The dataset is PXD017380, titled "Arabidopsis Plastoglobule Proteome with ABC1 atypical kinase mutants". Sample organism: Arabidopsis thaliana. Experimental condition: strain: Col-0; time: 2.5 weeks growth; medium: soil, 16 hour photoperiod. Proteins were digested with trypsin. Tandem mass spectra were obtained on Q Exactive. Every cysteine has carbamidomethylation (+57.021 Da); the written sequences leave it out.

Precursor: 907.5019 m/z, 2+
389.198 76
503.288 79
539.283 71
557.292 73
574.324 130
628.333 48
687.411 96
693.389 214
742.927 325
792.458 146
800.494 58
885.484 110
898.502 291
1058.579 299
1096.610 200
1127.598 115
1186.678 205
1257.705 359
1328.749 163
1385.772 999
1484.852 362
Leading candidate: ETVVGAAKEEIIANLEK
Reliability: 0.99
Mods: none
Elemental formula: C79H136N20O28
Share of listed intensity explained: 94%
Source protein: Thioredoxin H3 (TRX3, Q42403)
Position in protein: 94-110
Protein's organism: Arabidopsis thaliana
Precursor neutral mass: 1812.989 Da
Order not shown by the fragments: E1-T2, N14-K17
Peak assignments:
mz,ion
503.288,y4
574.324,y5
687.411,y6
800.494,y7
1058.579,y9
1186.678,y10
1257.705,y11
1328.749,y12
1385.772,y13
693.389,y13++
1484.852,y14
742.927,y14++
792.458,y15++
557.292,b6
628.333,b7
885.484,b9
1127.598,b11
539.283,b6-H2O
898.502,precursor-H2O++